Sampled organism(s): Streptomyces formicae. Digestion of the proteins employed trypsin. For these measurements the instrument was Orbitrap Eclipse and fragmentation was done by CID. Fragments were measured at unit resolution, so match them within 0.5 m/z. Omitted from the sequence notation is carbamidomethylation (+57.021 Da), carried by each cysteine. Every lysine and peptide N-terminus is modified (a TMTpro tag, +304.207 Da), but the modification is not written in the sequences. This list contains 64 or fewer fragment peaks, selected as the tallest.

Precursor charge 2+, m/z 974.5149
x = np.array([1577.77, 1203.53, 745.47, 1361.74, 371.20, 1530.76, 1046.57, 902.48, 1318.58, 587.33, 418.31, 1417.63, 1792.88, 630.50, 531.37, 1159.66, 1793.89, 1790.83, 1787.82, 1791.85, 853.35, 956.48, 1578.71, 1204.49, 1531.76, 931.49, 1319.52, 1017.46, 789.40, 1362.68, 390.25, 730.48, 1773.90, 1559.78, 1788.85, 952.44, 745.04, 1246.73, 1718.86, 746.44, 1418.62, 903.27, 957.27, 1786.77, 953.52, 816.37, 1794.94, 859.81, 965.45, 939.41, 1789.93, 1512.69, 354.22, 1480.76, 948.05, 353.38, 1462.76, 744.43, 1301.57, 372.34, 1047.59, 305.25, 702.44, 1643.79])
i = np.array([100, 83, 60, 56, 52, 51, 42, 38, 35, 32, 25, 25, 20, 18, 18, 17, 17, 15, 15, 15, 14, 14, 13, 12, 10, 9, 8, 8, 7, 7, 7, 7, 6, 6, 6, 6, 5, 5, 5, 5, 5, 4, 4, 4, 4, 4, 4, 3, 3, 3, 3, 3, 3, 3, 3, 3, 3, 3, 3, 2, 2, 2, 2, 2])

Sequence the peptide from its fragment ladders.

With a charge of 2+, the precursor at m/z 974.5149 amounts to 1947.015 Da as a neutral molecule.

y series, C-terminal residue first, counted from water plus a proton (19.018):
y? 371.20: +352.18 = an unread stretch
y? 587.33: +216.13 = a gap that may be D + T, or E + S (this step gives no order)
y? 702.44: +115.11 = D
y? 789.40: +86.96 = S
y? 902.48: +113.08 = L/I
y? 1017.46: +114.98 = D
y? 1203.53: +186.07 = a gap that may be W, or A + D, or E + G, or S + V (this step gives no order)
y? 1318.58: +115.05 = D
y? 1417.63: +99.05 = V
y? 1530.76: +113.13 = L/I
MH+ - last y ion: 417.26 = L/I with the terminal +304.21

b ions read from the N-terminal end; the starting point is a proton (1.007):
b1 418.31: +417.30 = L/I with the terminal +304.21
b2 531.37: +113.06 = L/I
b3 630.50: +99.13 = V
b4 745.47: +114.97 = D
b? 931.49: +186.02 = a gap that may be W, or A + D, or E + G, or S + V (this step gives no order)
b? 1046.57: +115.08 = D
b? 1159.66: +113.09 = L/I
b? 1246.73: +87.07 = S
b? 1361.74: +115.01 = D
b? 1462.76: +101.02 = T
b? 1577.77: +115.01 = D
b? 1773.90: +196.13 = a gap that may be P + V (this step gives no order)
From the final b ion to the whole peptide (MH+ minus water): 156.11 = R

That gives LLVD<186.02>DLSDTD<196.13>R; these steps do not settle the rest. Any L could be I.

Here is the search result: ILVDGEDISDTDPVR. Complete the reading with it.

- GE: calculated 186.064, observed 186.02
- PV: calculated 196.121, observed 196.13
Total: 1947.012 Da calculated, 1947.015 Da from the precursor.

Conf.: almost certain
Matched peaks:
371.20,y(3)
587.33,y(5)
702.44,y(6)
789.40,y(7)
902.48,y(8)
1017.46,y(9)
1203.53,y(11)
1318.58,y(12)
1417.63,y(13)
1530.76,y(14)
418.31,b(1)
531.37,b(2)
630.50,b(3)
745.47,b(4)
931.49,b(6)
1046.57,b(7)
1159.66,b(8)
1246.73,b(9)
1361.74,b(10)
1462.76,b(11)
1577.77,b(12)
1773.90,b(14)
354.22,y(3)-NH3
1301.57,y(12)-NH3
1512.69,y(14)-H2O
1559.78,b(12)-H2O
390.25,a(1)
965.45,p-H2O++
372.34,y(3) M+1
746.44,b(4) M+1
1047.59,b(7) M+1
1204.49,y(11) M+1
1319.52,y(12) M+1
1362.68,b(10) M+1
1418.62,y(13) M+1
1531.76,y(14) M+1
1578.71,b(12) M+1